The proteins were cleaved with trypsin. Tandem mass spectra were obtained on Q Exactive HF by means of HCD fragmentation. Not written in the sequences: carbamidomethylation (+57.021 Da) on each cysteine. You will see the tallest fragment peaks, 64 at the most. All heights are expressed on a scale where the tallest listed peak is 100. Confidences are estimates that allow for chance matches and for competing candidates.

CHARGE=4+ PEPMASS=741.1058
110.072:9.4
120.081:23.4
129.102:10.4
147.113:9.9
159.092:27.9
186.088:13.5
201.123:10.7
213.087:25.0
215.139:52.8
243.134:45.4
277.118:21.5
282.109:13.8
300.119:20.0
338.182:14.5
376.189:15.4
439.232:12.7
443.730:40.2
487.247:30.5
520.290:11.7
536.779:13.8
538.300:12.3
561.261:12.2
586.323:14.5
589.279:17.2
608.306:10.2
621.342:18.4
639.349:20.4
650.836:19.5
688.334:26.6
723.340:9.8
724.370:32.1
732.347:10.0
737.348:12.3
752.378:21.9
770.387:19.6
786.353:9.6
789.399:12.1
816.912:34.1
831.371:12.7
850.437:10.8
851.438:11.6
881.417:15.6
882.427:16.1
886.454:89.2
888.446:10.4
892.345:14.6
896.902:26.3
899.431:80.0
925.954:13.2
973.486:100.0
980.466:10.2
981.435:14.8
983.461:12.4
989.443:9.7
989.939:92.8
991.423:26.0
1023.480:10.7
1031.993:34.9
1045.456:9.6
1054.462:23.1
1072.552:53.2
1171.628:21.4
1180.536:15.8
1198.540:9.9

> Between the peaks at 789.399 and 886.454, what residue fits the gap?
Measured gap 97.055 versus residue mass 97.053: a match to proline (P).

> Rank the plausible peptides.
1. ISHTVTMEPDSMGQFEVVSPTVNHYR: high, 99%

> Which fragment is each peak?
589.279 is y(4)+ | 789.399 is y(6)+ | 886.454 is y(7)+ | 443.730 is y(7)++ | 973.486 is y(8)+ | 487.247 is y(8)++ | 1072.552 is y(9)+ | 536.779 is y(9)++ | 1171.628 is y(10)+ | 586.323 is y(10)++ | 650.836 is y(11)++ | 724.370 is y(12)++ | 816.912 is y(14)++ | 882.427 is y(15)++ | 925.954 is y(16)++ | 983.461 is y(17)++ | 1031.993 is y(18)++ | 688.334 is y(18)+++ | 201.123 is b(2)+ | 338.182 is b(3)+ | 439.232 is b(4)+ | 538.300 is b(5)+ | 639.349 is b(6)+ | 770.387 is b(7)+ | 899.431 is b(8)+ | 1198.540 is b(11)+ | 831.371 is b(15)++ | 1023.480 is y(18)-NH3++ | 520.290 is b(5)-H2O+ | 621.342 is b(6)-H2O+ | 752.378 is b(7)-H2O+ | 881.417 is b(8)-H2O+ | 1180.536 is b(11)-H2O+ | 186.088 is int(GQ) | 213.087 is int(PD) | 277.118 is int(FE) | 282.109 is int(PDS-H2O) | 300.119 is int(PDS) | 376.189 is int(FEV) | 110.072 is imm H | 120.081 is imm F